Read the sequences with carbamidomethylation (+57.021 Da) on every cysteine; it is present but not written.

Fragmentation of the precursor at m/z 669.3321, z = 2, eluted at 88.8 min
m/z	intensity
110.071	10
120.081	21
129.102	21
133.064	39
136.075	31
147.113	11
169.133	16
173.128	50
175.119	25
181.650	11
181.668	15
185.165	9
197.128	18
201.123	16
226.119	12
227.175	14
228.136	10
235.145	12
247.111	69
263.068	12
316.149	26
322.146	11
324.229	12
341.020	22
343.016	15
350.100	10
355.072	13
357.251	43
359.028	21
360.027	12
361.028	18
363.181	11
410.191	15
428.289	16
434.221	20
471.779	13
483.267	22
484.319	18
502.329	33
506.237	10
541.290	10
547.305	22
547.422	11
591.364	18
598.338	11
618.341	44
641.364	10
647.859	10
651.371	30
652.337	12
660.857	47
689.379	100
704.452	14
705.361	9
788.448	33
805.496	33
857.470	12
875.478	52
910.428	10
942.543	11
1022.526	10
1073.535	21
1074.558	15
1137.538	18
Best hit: SLDM[+15.9949]SVAALAGMR
How sure: almost certain
Next best: -
PTMs: oxidation on M4
Error: +1.3 ppm
Matched intensity: 33%
Bond coverage: 10 of 12
From protein: Probable multifunctional mycocerosic acid synthase membrane-associated Mas (mas, I6Y231)
Residues: 817-829
Organism: Mycobacterium tuberculosis
Residues whose order the peaks leave open: S1-L2, G11-M12
Marked peaks: 175.119: y1+; 363.181: y3+; 434.221: y4+; 547.305: y5+; 618.341: y6+; 689.379: y7+; 788.448: y8+; 875.478: y9+; 1022.526: y10+; 1137.538: y11+; 201.123: b2+; 316.149: b3+; 857.470: y9-H2O+; 173.128: a2+; 350.100: internal-DM[+15.9949]S

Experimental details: Species of origin: Mycobacterium tuberculosis H37Rv. The proteins were cleaved with trypsin. MS instrument: Orbitrap Eclipse.